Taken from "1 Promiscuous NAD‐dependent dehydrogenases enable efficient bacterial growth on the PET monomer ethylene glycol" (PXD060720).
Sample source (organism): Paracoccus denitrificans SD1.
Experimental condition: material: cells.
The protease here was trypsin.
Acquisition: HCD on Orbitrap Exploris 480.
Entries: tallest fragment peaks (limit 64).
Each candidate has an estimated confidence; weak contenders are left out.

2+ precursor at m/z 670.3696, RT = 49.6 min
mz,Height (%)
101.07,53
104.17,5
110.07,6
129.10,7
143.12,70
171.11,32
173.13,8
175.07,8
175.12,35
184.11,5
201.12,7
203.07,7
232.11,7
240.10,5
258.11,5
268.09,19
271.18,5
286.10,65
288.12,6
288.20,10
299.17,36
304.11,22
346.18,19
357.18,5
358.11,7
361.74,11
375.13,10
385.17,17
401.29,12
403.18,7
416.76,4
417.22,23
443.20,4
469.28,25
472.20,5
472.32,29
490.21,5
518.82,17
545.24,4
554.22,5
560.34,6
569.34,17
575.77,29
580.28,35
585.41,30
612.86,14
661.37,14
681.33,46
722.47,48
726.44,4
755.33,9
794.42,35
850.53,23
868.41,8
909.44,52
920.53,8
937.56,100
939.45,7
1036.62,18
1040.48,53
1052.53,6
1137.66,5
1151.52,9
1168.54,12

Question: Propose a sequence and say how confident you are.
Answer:
  DSTVSQHLALLR (99%)

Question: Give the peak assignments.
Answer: Imm-Q (101.07), Imm-H (110.07), int(TV-CO) (173.13), a2 (175.07), y1 (175.12), int(TV) (201.12), b2 (203.07), y2-NH3 (271.18), b3-H2O (286.10), y2 (288.20), b3 (304.11), y6²⁺ (361.74), b4-H2O (385.17), y3 (401.29), b4 (403.18), y8²⁺ (469.28), b5-H2O (472.20), y4 (472.32), b5 (490.21), y9²⁺ (518.82), y10-H2O²⁺ (560.34), y10²⁺ (569.34), y5 (585.41), y11²⁺ (612.86), p-H2O²⁺ (661.37), y6 (722.47), b7 (755.33), y7 (850.53), b8 (868.41), y8-NH3 (920.53), y8 (937.56), b9 (939.45), y9 (1036.62), b10 (1052.53)
Probable second peptide in the scan: GIQMDLTYAGNR, charge 2, m/z 669.83; its peaks: b2 (171.11), b3 (299.17), y3 (346.18), y4 (417.22), b5 (545.24), y5 (580.28), y6 (681.33), y7 (794.42), y8 (909.44), y9 (1040.48), y10 (1168.54)